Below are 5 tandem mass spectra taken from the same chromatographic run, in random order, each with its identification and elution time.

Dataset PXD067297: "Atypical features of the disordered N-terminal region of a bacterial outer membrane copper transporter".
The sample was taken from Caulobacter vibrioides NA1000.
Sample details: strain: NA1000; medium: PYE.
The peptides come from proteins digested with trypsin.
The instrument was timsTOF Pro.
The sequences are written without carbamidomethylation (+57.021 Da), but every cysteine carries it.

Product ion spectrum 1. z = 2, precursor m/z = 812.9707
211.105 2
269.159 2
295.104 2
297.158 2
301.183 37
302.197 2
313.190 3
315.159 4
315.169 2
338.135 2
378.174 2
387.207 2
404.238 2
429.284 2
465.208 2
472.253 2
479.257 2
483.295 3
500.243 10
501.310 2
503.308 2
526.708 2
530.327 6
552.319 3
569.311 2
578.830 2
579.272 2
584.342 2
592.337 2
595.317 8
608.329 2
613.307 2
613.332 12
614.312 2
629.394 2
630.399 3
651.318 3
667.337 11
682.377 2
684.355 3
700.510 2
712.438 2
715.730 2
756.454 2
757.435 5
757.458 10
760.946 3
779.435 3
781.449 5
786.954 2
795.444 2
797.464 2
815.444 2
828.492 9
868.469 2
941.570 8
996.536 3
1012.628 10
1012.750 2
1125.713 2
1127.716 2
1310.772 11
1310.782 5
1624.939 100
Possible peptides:
  NSLGQIALAQVTKPGK, 0.99
Identified fragments:
211.105 2 n/a
269.159 2 n/a
295.104 2 n/a
297.158 2 b3-H2O
301.183 37 y3
302.197 2 n/a
313.190 3 int QIA
315.159 4 n/a
315.169 2 b3
338.135 2 n/a
378.174 2 n/a
387.207 2 n/a
404.238 2 n/a
429.284 2 y4
465.208 2 n/a
472.253 2 a5
479.257 2 n/a
483.295 3 n/a
500.243 10 b5
501.310 2 n/a
503.308 2 n/a
526.708 2 n/a
530.327 6 y5
552.319 3 n/a
569.311 2 n/a
578.830 2 n/a
579.272 2 n/a
584.342 2 n/a
592.337 2 n/a
595.317 8 b6-H2O
608.329 2 n/a
613.307 2 n/a
613.332 12 b6
614.312 2 n/a
629.394 2 y6
630.399 3 n/a
651.318 3 n/a
667.337 11 b7-NH3
682.377 2 n/a
684.355 3 b7
700.510 2 n/a
712.438 2 y14²⁺
715.730 2 n/a
756.454 2 n/a
757.435 5 n/a
757.458 10 y7
760.946 3 n/a
779.435 3 b8-H2O
781.449 5 n/a
786.954 2 n/a
795.444 2 n/a
797.464 2 b8
815.444 2 n/a
828.492 9 y8
868.469 2 n/a
941.570 8 y9
996.536 3 b10
1012.628 10 y10
1012.750 2 n/a
1125.713 2 y11
1127.716 2 n/a
1310.772 11 n/a
1310.782 5 y13
1624.939 100 precursor
RT (min): 33.5

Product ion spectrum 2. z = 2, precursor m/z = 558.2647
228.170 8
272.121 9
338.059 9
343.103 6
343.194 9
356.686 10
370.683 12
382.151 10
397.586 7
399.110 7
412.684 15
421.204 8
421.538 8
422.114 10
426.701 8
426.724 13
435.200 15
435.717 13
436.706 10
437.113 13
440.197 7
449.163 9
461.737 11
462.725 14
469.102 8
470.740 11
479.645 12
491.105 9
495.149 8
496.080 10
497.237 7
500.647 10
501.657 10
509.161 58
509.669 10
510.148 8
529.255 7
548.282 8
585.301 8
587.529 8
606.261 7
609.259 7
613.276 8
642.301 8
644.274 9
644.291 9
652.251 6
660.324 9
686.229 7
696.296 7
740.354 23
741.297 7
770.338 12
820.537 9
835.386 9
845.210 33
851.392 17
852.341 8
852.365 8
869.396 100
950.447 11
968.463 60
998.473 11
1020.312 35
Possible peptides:
  VKDEGPNEVE, 0.99
Identified fragments:
228.170 8 b2
272.121 9 n/a
338.059 9 n/a
343.103 6 n/a
343.194 9 b3
356.686 10 n/a
370.683 12 b7²⁺
382.151 10 n/a
397.586 7 n/a
399.110 7 n/a
412.684 15 n/a
421.204 8 n/a
421.538 8 n/a
422.114 10 n/a
426.701 8 n/a
426.724 13 n/a
435.200 15 b8²⁺
435.717 13 n/a
436.706 10 n/a
437.113 13 n/a
440.197 7 n/a
449.163 9 n/a
461.737 11 n/a
462.725 14 n/a
469.102 8 n/a
470.740 11 n/a
479.645 12 n/a
491.105 9 n/a
495.149 8 n/a
496.080 10 n/a
497.237 7 n/a
500.647 10 n/a
501.657 10 n/a
509.161 58 n/a
509.669 10 n/a
510.148 8 n/a
529.255 7 b5
548.282 8 n/a
585.301 8 n/a
587.529 8 n/a
606.261 7 n/a
609.259 7 n/a
613.276 8 n/a
642.301 8 n/a
644.274 9 n/a
644.291 9 y6
652.251 6 n/a
660.324 9 n/a
686.229 7 n/a
696.296 7 n/a
740.354 23 b7
741.297 7 n/a
770.338 12 n/a
820.537 9 n/a
835.386 9 n/a
845.210 33 n/a
851.392 17 b8-H2O
852.341 8 n/a
852.365 8 b8-NH3
869.396 100 b8
950.447 11 b9-H2O
968.463 60 b9
998.473 11 n/a
1020.312 35 n/a
RT (min): 15.4

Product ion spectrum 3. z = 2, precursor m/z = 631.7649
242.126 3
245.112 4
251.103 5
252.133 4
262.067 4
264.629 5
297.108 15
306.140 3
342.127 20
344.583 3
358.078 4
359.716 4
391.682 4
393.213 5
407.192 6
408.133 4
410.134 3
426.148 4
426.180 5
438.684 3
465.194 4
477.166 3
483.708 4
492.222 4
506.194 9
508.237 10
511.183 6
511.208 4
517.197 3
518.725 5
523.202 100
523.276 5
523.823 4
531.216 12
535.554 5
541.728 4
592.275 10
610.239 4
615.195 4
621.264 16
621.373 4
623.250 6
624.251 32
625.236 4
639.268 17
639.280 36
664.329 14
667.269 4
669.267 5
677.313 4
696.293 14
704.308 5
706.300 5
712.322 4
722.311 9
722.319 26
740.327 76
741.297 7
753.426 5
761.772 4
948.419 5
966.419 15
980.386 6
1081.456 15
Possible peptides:
  TKYDMTPEDY, 0.99
Identified fragments:
242.126 3 n/a
245.112 4 n/a
251.103 5 n/a
252.133 4 n/a
262.067 4 n/a
264.629 5 n/a
297.108 15 y2
306.140 3 n/a
342.127 20 int PED
344.583 3 n/a
358.078 4 n/a
359.716 4 n/a
391.682 4 n/a
393.213 5 b3
407.192 6 int KYD
408.133 4 y3-H2O
410.134 3 n/a
426.148 4 y3
426.180 5 n/a
438.684 3 n/a
465.194 4 n/a
477.166 3 n/a
483.708 4 b8²⁺
492.222 4 n/a
506.194 9 n/a
508.237 10 b4
511.183 6 int YDMT
511.208 4 n/a
517.197 3 n/a
518.725 5 n/a
523.202 100 y4
523.276 5 n/a
523.823 4 n/a
531.216 12 n/a
535.554 5 n/a
541.728 4 n/a
592.275 10 n/a
610.239 4 n/a
615.195 4 n/a
621.264 16 b5-H2O
621.373 4 n/a
623.250 6 precursor-NH3²⁺
624.251 32 y5
625.236 4 n/a
639.268 17 n/a
639.280 36 b5
664.329 14 n/a
667.269 4 n/a
669.267 5 n/a
677.313 4 n/a
696.293 14 n/a
704.308 5 n/a
706.300 5 n/a
712.322 4 n/a
722.311 9 n/a
722.319 26 b6-H2O
740.327 76 b6
741.297 7 n/a
753.426 5 n/a
761.772 4 n/a
948.419 5 b8-H2O
966.419 15 b8
980.386 6 n/a
1081.456 15 b9
RT (min): 24.8

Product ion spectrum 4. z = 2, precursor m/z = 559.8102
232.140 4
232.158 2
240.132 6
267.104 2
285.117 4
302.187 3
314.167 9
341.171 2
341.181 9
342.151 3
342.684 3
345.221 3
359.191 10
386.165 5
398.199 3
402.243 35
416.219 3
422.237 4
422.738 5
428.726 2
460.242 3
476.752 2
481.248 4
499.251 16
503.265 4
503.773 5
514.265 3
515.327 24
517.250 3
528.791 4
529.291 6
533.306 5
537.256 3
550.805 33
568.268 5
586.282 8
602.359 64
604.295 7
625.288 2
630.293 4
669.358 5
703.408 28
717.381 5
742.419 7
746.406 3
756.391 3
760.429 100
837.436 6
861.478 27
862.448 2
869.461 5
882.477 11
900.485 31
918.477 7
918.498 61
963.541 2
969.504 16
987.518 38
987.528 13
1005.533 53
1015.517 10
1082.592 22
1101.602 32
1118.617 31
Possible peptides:
  LSGTGTSLGIGR, 0.99
Identified fragments:
232.140 4 y2
232.158 2 n/a
240.132 6 b3-H2O
267.104 2 n/a
285.117 4 n/a
302.187 3 n/a
314.167 9 n/a
341.171 2 n/a
341.181 9 b4-H2O
342.151 3 n/a
342.684 3 n/a
345.221 3 y3
359.191 10 b4
386.165 5 n/a
398.199 3 b5-H2O
402.243 35 y4
416.219 3 b5
422.237 4 y9-H2O²⁺
422.738 5 n/a
428.726 2 n/a
460.242 3 n/a
476.752 2 n/a
481.248 4 n/a
499.251 16 b6-H2O
503.265 4 y11²⁺
503.773 5 n/a
514.265 3 n/a
515.327 24 y5
517.250 3 n/a
528.791 4 n/a
529.291 6 n/a
533.306 5 n/a
537.256 3 n/a
550.805 33 precursor-H2O²⁺
568.268 5 n/a
586.282 8 b7-H2O
602.359 64 y6
604.295 7 b7
625.288 2 n/a
630.293 4 n/a
669.358 5 n/a
703.408 28 y7
717.381 5 b8
742.419 7 y8-H2O
746.406 3 n/a
756.391 3 b9-H2O
760.429 100 y8
837.436 6 n/a
861.478 27 y9
862.448 2 n/a
869.461 5 b10-H2O
882.477 11 n/a
900.485 31 y10-H2O
918.477 7 n/a
918.498 61 y10
963.541 2 n/a
969.504 16 n/a
987.518 38 y11-H2O
987.528 13 n/a
1005.533 53 y11
1015.517 10 n/a
1082.592 22 n/a
1101.602 32 n/a
1118.617 31 precursor
RT (min): 25.2

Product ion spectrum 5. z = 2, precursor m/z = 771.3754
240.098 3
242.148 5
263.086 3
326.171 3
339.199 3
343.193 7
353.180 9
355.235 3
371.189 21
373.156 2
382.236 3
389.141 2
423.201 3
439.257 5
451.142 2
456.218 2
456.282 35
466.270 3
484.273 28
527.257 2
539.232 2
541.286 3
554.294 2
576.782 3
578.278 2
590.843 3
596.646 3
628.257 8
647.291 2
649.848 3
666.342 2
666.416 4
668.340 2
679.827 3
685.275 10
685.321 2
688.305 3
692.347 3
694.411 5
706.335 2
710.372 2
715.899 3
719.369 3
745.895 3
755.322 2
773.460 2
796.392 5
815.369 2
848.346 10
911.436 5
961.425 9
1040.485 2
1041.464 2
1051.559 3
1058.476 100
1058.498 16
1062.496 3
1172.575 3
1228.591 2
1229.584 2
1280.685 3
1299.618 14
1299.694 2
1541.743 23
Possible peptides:
  LEAGLPLYGHDLDE, 0.99
Identified fragments:
240.098 3 n/a
242.148 5 int AGL
263.086 3 y2
326.171 3 n/a
339.199 3 int AGLP
343.193 7 n/a
353.180 9 b4-H2O
355.235 3 n/a
371.189 21 b4
373.156 2 n/a
382.236 3 n/a
389.141 2 n/a
423.201 3 n/a
439.257 5 n/a
451.142 2 n/a
456.218 2 n/a
456.282 35 a5
466.270 3 b5-H2O
484.273 28 b5
527.257 2 n/a
539.232 2 n/a
541.286 3 n/a
554.294 2 n/a
576.782 3 n/a
578.278 2 n/a
590.843 3 n/a
596.646 3 n/a
628.257 8 y5
647.291 2 n/a
649.848 3 n/a
666.342 2 n/a
666.416 4 a7
668.340 2 n/a
679.827 3 n/a
685.275 10 y6
685.321 2 n/a
688.305 3 n/a
692.347 3 n/a
694.411 5 b7
706.335 2 n/a
710.372 2 n/a
715.899 3 n/a
719.369 3 n/a
745.895 3 n/a
755.322 2 n/a
773.460 2 n/a
796.392 5 n/a
815.369 2 n/a
848.346 10 y7
911.436 5 n/a
961.425 9 y8
1040.485 2 n/a
1041.464 2 n/a
1051.559 3 b10
1058.476 100 y9
1058.498 16 n/a
1062.496 3 n/a
1172.575 3 n/a
1228.591 2 y11
1229.584 2 y11 iso1
1280.685 3 n/a
1299.618 14 y12
1299.694 2 n/a
1541.743 23 precursor
RT (min): 40.4